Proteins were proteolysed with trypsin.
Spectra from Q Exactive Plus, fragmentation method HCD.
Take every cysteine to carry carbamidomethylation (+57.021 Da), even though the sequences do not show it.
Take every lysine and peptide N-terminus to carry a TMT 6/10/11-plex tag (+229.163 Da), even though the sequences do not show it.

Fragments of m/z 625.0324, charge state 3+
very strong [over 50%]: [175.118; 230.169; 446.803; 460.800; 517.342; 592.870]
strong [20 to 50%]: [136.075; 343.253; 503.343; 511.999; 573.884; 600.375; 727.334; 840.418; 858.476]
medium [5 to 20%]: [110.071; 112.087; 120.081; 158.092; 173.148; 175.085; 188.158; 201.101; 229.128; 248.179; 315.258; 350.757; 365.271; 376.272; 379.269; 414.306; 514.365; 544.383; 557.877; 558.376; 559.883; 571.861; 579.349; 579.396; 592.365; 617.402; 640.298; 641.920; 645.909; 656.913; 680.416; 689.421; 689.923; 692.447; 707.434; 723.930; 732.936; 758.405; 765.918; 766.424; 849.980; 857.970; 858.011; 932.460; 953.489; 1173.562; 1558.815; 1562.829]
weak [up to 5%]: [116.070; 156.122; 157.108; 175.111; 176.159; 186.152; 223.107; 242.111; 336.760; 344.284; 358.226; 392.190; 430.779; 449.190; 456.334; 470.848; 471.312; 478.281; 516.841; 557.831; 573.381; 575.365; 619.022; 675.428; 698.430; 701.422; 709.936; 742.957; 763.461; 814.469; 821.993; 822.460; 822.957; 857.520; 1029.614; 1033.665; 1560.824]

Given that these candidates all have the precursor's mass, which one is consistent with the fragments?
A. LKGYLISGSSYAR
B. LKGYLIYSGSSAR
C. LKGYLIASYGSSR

A, namely LKGYLISGSSYAR.

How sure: confident
Assignments: 175.118 [y1 +R]; 640.298 [y6]; 727.334 [y7 +S]; 840.418 [y8 +I]; 953.489 [y9 +L]; 1173.562 [y11 +GY]; 765.918 [y12²⁺ +K]; 343.253 [b1 +L]; 350.757 [b2²⁺ +K]; 379.269 [b3²⁺ +G]; 460.800 [b4²⁺ +Y]; 1033.665 [b5 +L]; 517.342 [b5²⁺]; 573.884 [b6²⁺ +I]; 617.402 [b7²⁺ +S]; 645.909 [b8²⁺ +G]; 689.421 [b9²⁺ +S]; 732.936 [b10²⁺ +S]; 814.469 [b11²⁺ +Y]; 849.980 [b12²⁺ +A]; 157.108 [y1-H2O]; 158.092 [y1-NH3]; 229.128 [y2-NH3]; 392.190 [y3-NH3]; 680.416 [b9-H2O²⁺]; 723.930 [b10-H2O²⁺]; 315.258 [a1]; 619.022 [prec-H2O³⁺]; 112.087 [immonium R-NH3]; 136.075 [immonium Y]; 230.169 [whole tag]; 689.923 [b9²⁺+i]; 766.424 [y12²⁺+i]